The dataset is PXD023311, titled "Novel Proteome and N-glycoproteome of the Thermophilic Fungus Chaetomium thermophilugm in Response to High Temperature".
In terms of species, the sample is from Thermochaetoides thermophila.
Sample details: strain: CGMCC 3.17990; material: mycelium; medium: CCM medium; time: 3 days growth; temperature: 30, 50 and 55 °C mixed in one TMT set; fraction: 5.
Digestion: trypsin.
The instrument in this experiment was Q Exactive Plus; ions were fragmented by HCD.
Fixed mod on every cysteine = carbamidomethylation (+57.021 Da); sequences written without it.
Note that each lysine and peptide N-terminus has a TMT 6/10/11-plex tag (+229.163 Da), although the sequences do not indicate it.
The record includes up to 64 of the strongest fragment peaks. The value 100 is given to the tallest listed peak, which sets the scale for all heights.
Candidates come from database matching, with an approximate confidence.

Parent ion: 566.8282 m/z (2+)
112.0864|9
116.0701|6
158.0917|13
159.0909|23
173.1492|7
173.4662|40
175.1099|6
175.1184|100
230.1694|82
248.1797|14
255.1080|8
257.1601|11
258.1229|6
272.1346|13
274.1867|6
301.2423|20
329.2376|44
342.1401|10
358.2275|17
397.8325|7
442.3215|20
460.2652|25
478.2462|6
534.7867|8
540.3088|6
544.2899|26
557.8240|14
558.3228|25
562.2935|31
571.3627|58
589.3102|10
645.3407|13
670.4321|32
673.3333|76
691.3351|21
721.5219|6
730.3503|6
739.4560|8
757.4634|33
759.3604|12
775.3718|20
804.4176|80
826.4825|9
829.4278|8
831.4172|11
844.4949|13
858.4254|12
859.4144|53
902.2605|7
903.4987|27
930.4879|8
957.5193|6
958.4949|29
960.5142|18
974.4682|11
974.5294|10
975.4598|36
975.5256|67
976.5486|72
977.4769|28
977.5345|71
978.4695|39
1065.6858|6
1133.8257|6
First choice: VLEVSSNR
Conf.: near certain
Modifications: only the fixed ones
Elemental formula: C45[13C]4H86N13[15N]O16
Monoisotopic mass: 1131.6451 Da
Mass error: -2.8 ppm
Explained intensity: 39%
Bond coverage: 7 of 7
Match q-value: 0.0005
Measured neutral mass: 1131.642 Da
Assigned peaks: 175.12 [y1], 562.29 [y5], 691.34 [y6], 804.42 [y7], 329.24 [b1], 442.32 [b2], 571.36 [b3], 670.43 [b4], 757.46 [b5], 844.49 [b6], 158.09 [y1-17], 272.13 [y2-17], 739.46 [b5-18], 826.48 [b6-18], 301.24 [a1], 557.82 [prec-18^2], 112.09 [R-17 immonium], 230.17 [intact tag]
Likely co-fragmented peptide: QGEEWVR/2 at m/z 566.80, with 274.19 [y2], 460.27 [y3], 544.29 [b3], 589.31 [y4], 673.33 [b4], 775.37 [y6], 859.41 [b5]